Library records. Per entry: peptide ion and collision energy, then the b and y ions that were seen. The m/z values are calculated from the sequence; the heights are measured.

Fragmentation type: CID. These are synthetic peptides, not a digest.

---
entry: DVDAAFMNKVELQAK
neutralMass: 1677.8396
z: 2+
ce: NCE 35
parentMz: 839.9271
masses: [330.1296, 346.2085, 401.1667, 408.2529, 459.2926, 465.2744, 472.2038, 546.2631, 588.3351, 604.3288, 610.7844, 619.2722, 639.8474, 667.3265, 675.3659, 687.4036, 731.3558, 732.8794, 750.3127, 766.8743, 782.4136, 815.4985, 864.3557, 929.5414, 992.4506, 1060.5819, 1091.5190, 1207.6504, 1220.5616, 1278.6875, 1333.6456, 1349.7246, 1461.7042, 1464.7516, 1532.7413]
heights: [14, 9, 12, 3, 26, 2, 20, 3, 28, 27, 25, 18, 15, 6, 100, 34, 7, 33, 20, 12, 56, 20, 6, 49, 7, 62, 23, 66, 70, 18, 17, 3, 11, 4, 9]
assignment: ["b3", "y3", "b4", "y7++", "y4", "y8++", "b5", "b10++", "y5", "y10++", "b11++", "b6", "y11++", "b12++", "y12++", "y6", "b13++", "y13++", "b7", "b14++", "y14++", "y7", "b8", "y8", "b9", "y9", "b10", "y10", "b11", "y11", "b12", "y12", "b13", "y13", "b14"]

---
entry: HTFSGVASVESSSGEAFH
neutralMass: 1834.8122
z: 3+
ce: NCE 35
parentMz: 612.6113
masses: [237.1108, 239.1139, 252.1161, 303.1452, 315.1557, 324.1428, 350.6743, 367.6588, 374.1823, 386.1823, 394.1903, 411.1748, 443.7245, 475.6961, 503.2249, 508.2458, 525.2303, 530.2358, 551.7618, 560.2463, 568.7463, 595.2778, 604.2650, 629.3042, 638.7938, 647.2784, 667.3046, 682.3099, 700.3413, 731.8259, 734.3104, 767.3444, 787.3734, 799.3601, 821.3424, 840.8787, 849.8839, 886.4418, 950.3850, 1015.4843, 1049.4534, 1102.5164, 1136.4855, 1207.5226, 1276.5804, 1363.6124]
heights: [1, 1, 1, 9, 2, 1, 3, 1, 25, 10, 9, 3, 20, 5, 20, 59, 5, 7, 58, 100, 11, 28, 5, 58, 36, 51, 20, 5, 18, 61, 39, 30, 17, 2, 40, 29, 2, 13, 35, 5, 2, 1, 1, 1, 1, 1]
assignment: ["b4++", "b2", "y4++", "y2", "b6++", "y6++", "b7++", "y7++", "y3", "b3", "b8++", "y8++", "b9++", "y9++", "y4", "b10++", "y10++", "b5", "b11++", "y5", "y11++", "b12++", "y12++", "b6", "b13++", "y6", "b14++", "y14++", "b7", "b15++", "y7", "b16++", "b8", "y16++", "y8", "b17++", "y17++", "b9", "y9", "b10", "y10", "b11", "y11", "y12", "b13", "y14"]

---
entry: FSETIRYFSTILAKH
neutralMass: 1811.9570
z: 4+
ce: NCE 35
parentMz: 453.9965
masses: [156.0768, 156.7691, 178.1080, 194.4638, 228.1464, 234.6501, 235.1077, 257.1571, 284.1717, 291.1921, 306.1799, 355.2088, 360.5343, 364.1503, 385.2320, 412.5680, 458.7662, 465.1980, 468.2929, 483.9453, 522.7611, 526.9595, 540.2979, 553.3031, 555.9702, 566.2771, 578.2820, 581.3770, 616.8010, 618.3484, 673.3430, 674.8904, 682.4246, 725.4142, 729.8850, 734.3832, 765.4036, 769.4567, 829.4510, 833.4516, 897.4465, 916.5251, 1044.5149, 1079.5884, 1131.5470, 1232.5946, 1235.6896]
heights: [9, 1, 1, 1, 1, 9, 9, 1, 2, 2, 1, 9, 1, 1, 3, 2, 1, 1, 16, 18, 2, 64, 1, 1, 100, 1, 1, 4, 4, 1, 1, 2, 1, 4, 1, 1, 1, 1, 1, 1, 1, 1, 1, 1, 1, 1, 1]
assignment: ["y1", "y4+++", "y3++", "y5+++", "y6+++", "y4++", "b2", "y7+++", "y2", "y5++", "y8+++", "y3", "y9+++", "b3", "y7++", "y10+++", "y8++", "b4", "y4", "y12+++", "b8++", "y13+++", "y9++", "b14+++", "y14+++", "b9++", "b5", "y5", "b10++", "y10++", "b11++", "y11++", "y6", "y12++", "b12++", "b6", "b13++", "y7", "b14++", "y14++", "b7", "y8", "b8", "y9", "b9", "b10", "y10"]

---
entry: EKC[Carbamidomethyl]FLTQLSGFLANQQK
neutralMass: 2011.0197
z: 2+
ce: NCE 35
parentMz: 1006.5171
masses: [403.2299, 418.1755, 453.2456, 496.7616, 510.7628, 517.2729, 554.2788, 565.2439, 588.3100, 617.3329, 656.3237, 678.3279, 701.3940, 724.3988, 748.3843, 779.3756, 797.9330, 805.4058, 848.4625, 905.4839, 907.4342, 941.9958, 992.5160, 1020.5182, 1105.6000, 1107.5503, 1233.6586, 1311.6401, 1334.7063, 1424.7242, 1447.7904, 1495.7614, 1594.8588, 1609.8043, 1737.8629, 1754.8894, 1865.9214]
heights: [2, 4, 4, 2, 1, 27, 2, 7, 30, 7, 3, 8, 29, 2, 2, 12, 8, 6, 13, 54, 14, 12, 100, 13, 47, 16, 35, 18, 64, 20, 16, 10, 8, 6, 4, 8, 2]
assignment: ["y3", "b3", "y8++", "y9++", "b8++", "y4", "b9++", "b4", "y5", "y11++", "b11++", "b5", "y6", "y13++", "b13++", "b6", "y14++", "b14++", "y7", "y8", "b7", "y16++", "y9", "b8", "y10", "b9", "y11", "b11", "y12", "b12", "y13", "b13", "y14", "b14", "b15", "y15", "b16"]

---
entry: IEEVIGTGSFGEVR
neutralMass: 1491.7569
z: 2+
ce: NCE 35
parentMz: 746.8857
masses: [243.1339, 274.1874, 372.1765, 376.1903, 403.2299, 455.2249, 460.2514, 471.2449, 511.7669, 561.3011, 584.3290, 607.3198, 625.8224, 641.3505, 690.3437, 694.3519, 742.3981, 751.3734, 799.4196, 852.4210, 886.4517, 909.4424, 1022.5266, 1033.5200, 1090.5415, 1121.5950, 1219.5841, 1250.6376, 1318.6525]
heights: [6, 6, 9, 1, 6, 2, 14, 28, 2, 1, 32, 14, 7, 10, 4, 15, 1, 4, 6, 22, 6, 100, 41, 5, 3, 8, 6, 8, 4]
assignment: ["b2", "y2", "b3", "y7++", "y3", "y9++", "y4", "b4", "y10++", "y11++", "b5", "y5", "y12++", "b6", "y13++", "y6", "b7", "y7", "b8", "y8", "b9", "y9", "y10", "b10", "b11", "y11", "b12", "y12", "b13"]

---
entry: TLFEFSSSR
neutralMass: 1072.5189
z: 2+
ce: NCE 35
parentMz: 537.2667
masses: [175.1190, 215.1390, 218.6112, 262.1510, 292.1454, 349.1830, 356.6667, 362.2074, 430.2009, 436.2150, 486.7429, 491.2500, 583.2834, 638.3184, 712.3260, 725.3505, 812.3825, 859.3945, 899.4146, 972.4785]
heights: [1, 22, 1, 2, 1, 6, 1, 7, 25, 15, 1, 11, 24, 6, 24, 3, 1, 100, 1, 1]
assignment: ["y1", "b2", "y4++", "y2", "y5++", "y3", "y6++", "b3", "y7++", "y4", "y8++", "b4", "y5", "b5", "y6", "b6", "b7", "y7", "b8", "y8"]

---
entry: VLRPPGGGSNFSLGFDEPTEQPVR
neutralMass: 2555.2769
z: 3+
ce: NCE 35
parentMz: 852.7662
masses: [250.1530, 274.1874, 282.1868, 314.6743, 339.2083, 365.1981, 369.2609, 371.2401, 411.2350, 413.7245, 466.3136, 468.2565, 478.2458, 499.2987, 535.7593, 541.7907, 563.3664, 585.3067, 609.2935, 620.3879, 628.3413, 637.8042, 641.8488, 670.3595, 677.4093, 694.3463, 729.3890, 737.8622, 743.8937, 801.4072, 811.3965, 821.4628, 826.4418, 865.9285, 868.4179, 911.9340, 914.4548, 935.5057, 940.4447, 955.4843, 964.9787, 968.9554, 997.4661, 1029.5000, 1070.5112, 1082.5741, 1093.5293, 1094.5189, 1142.0557, 1169.6062, 1172.5695, 1191.5898, 1217.5797, 1229.1115, 1274.6012, 1282.6902, 1339.7117, 1387.6852, 1474.7173, 1486.7802, 1601.8070, 1730.8496, 1735.8286]
heights: [1, 1, 1, 1, 1, 1, 7, 31, 1, 10, 1, 1, 1, 23, 1, 7, 1, 14, 6, 2, 9, 10, 68, 38, 1, 12, 8, 9, 94, 47, 4, 2, 94, 94, 1, 1, 6, 5, 1, 29, 8, 1, 1, 48, 47, 22, 100, 43, 2, 9, 6, 29, 18, 1, 37, 14, 7, 5, 4, 1, 2, 6, 1]
assignment: ["y4++", "y2", "b5++", "y5++", "b7++", "y6++", "b3", "y3", "b9++", "y7++", "b4", "b10++", "y8++", "y4", "y9++", "b11++", "b5", "b12++", "y10++", "b6", "y5", "y11++", "b13++", "b14++", "b7", "y12++", "y6", "y13++", "b15++", "b16++", "y14++", "b9", "y7", "b17++", "y15++", "y16++", "b18++", "b10", "y17++", "y8", "b19++", "y18++", "y19++", "b20++", "y9", "b11", "b21++", "y21++", "b22++", "b12", "y22++", "b23++", "y10", "y23++", "y11", "b13", "b14", "y12", "y13", "b15", "b16", "b17", "y15"]

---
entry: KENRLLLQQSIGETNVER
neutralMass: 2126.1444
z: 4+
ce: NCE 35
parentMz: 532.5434
masses: [175.1190, 202.1186, 214.4625, 252.1572, 258.1448, 259.1401, 304.1616, 309.6639, 321.1901, 332.5381, 372.1878, 374.1852, 375.2242, 377.7321, 402.6960, 403.2299, 404.2349, 441.9296, 459.2380, 460.9368, 498.3035, 502.7540, 517.2729, 528.2889, 537.6335, 562.3328, 566.7833, 575.6478, 585.9952, 605.8488, 608.6707, 618.3206, 624.0095, 641.3729, 651.6848, 662.3908, 687.3546, 747.3632, 754.4570, 755.4229, 800.4387, 804.3846, 862.9681, 867.5411, 878.4892, 912.5023, 917.4687, 935.5107, 995.5997, 1000.0320, 1004.5007, 1132.5593, 1210.6902]
heights: [19, 2, 2, 2, 6, 4, 19, 14, 2, 4, 4, 6, 9, 6, 26, 34, 43, 22, 17, 26, 21, 19, 76, 1, 22, 29, 12, 37, 17, 67, 16, 29, 14, 16, 20, 100, 10, 8, 9, 36, 2, 32, 13, 3, 2, 2, 3, 6, 1, 1, 1, 1, 1]
assignment: ["y1", "y3++", "b5+++", "b6+++", "b2", "y4++", "y2", "y5++", "b5++", "b8+++", "b3", "y6++", "b9+++", "b6++", "y7++", "y3", "b10+++", "b11+++", "y8++", "b12+++", "b8++", "y9++", "y4", "b4", "b14+++", "b9++", "y10++", "b15+++", "y15+++", "b10++", "b16+++", "y5", "y16+++", "b5", "b17+++", "b11++", "y12++", "y6", "b6", "b13++", "y14++", "y7", "b15++", "b7", "y15++", "b16++", "y8", "y16++", "b8", "y17++", "y9", "y10", "b10"]

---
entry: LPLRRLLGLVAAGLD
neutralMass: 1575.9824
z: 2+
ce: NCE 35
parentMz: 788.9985
masses: [247.1288, 304.1503, 324.2282, 375.1874, 431.8029, 446.2245, 460.3136, 480.3293, 516.8557, 545.2930, 549.3375, 566.3899, 601.9084, 627.3881, 636.4304, 637.4270, 658.3770, 665.9377, 683.9301, 715.3985, 722.4797, 749.5145, 828.4825, 862.5985, 919.6200, 941.5666, 1032.7041, 1097.6677, 1131.7725, 1202.8096, 1253.7688, 1273.8467, 1330.8682, 1366.8529]
heights: [2, 2, 1, 4, 2, 4, 8, 8, 20, 6, 1, 17, 18, 14, 12, 24, 13, 82, 19, 6, 100, 17, 9, 7, 4, 7, 3, 13, 2, 2, 1, 3, 2, 1]
assignment: ["y2", "y3", "b3", "y4", "b7++", "y5", "b8++", "b4", "b9++", "y6", "y11++", "b10++", "b11++", "y12++", "b5", "b12++", "y7", "b13++", "y13++", "y8", "b14++", "b6", "y9", "b7", "b8", "y10", "b9", "y11", "b10", "b11", "y12", "b12", "b13", "y13"]

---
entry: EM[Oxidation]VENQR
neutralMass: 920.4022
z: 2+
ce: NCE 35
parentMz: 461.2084
masses: [175.1190, 277.0853, 303.1775, 323.1694, 376.1537, 396.6871, 417.2205, 546.2631, 619.2392, 645.3315, 747.2978, 792.3669]
heights: [16, 9, 41, 9, 4, 4, 100, 95, 3, 56, 1, 1]
assignment: ["y1", "b2", "y2", "y5++", "b3", "y6++", "y3", "y4", "b5", "y5", "b6", "y6"]